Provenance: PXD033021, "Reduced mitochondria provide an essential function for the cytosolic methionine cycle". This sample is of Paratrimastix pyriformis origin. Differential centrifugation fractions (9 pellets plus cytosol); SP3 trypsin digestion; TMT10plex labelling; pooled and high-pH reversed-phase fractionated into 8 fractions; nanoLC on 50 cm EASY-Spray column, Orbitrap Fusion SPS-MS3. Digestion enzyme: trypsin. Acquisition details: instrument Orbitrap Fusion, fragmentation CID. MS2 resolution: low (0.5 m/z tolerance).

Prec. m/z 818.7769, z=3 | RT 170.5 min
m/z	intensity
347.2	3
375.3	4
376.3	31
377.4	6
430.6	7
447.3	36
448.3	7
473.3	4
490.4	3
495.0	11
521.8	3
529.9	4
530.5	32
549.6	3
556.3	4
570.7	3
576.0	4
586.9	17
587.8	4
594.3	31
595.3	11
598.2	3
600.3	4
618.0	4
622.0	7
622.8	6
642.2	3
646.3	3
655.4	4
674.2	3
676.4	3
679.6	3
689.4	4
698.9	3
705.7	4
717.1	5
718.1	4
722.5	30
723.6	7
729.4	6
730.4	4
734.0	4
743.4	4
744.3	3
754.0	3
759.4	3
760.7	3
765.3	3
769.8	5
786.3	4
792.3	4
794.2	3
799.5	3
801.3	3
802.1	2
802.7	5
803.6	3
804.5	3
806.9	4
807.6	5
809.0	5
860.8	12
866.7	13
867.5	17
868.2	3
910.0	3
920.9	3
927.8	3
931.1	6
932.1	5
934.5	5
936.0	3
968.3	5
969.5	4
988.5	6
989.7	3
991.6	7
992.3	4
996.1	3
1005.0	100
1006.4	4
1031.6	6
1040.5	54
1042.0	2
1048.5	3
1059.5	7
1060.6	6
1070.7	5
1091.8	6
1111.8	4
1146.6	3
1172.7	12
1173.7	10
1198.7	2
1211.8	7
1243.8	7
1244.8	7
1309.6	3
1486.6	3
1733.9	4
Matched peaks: b15 2+ at 1005.0 | b16 2+ at 1040.5 | y2 at 447.3 | b7 2+ at 530.5 | y3 at 594.3 | y1 at 376.3 | y4 at 722.5 | b8 2+ at 586.9 | b13 2+ at 866.7 | b8 at 1172.7 | b6 2+ at 495.0 | y3 M+1 at 595.3 | b8 M+1 at 1173.7 | y2 M+1 at 448.3 | y4 M+1 at 723.6 | y8 at 1211.8 | b7 at 1059.5 | b9 at 1243.8 | b6 at 988.5 | y1 M+1 at 377.4 | b4 at 729.4 | b3 at 600.3 | y11 2+ at 734.0 | y9 2+ at 642.2 | b6 M+1 at 989.7
Best hit: [+229.1629]-QLEEMQALADQFVQFAK[+229.1629], 99%
Modifications: a TMT 6/10/11-plex tag on the N-terminus and a TMT 6/10/11-plex tag on K17; Calculated mass: 2453.3030 Da; Mass error: +2.4 ppm; Share of listed intensity explained: 59%; Protein match: PUB domain-containing protein (PAPYR_6778, A0ABQ8UED5); Position in protein: 64-80; Order not shown by the fragments: Q1-E3, M5-Q6, D10-V13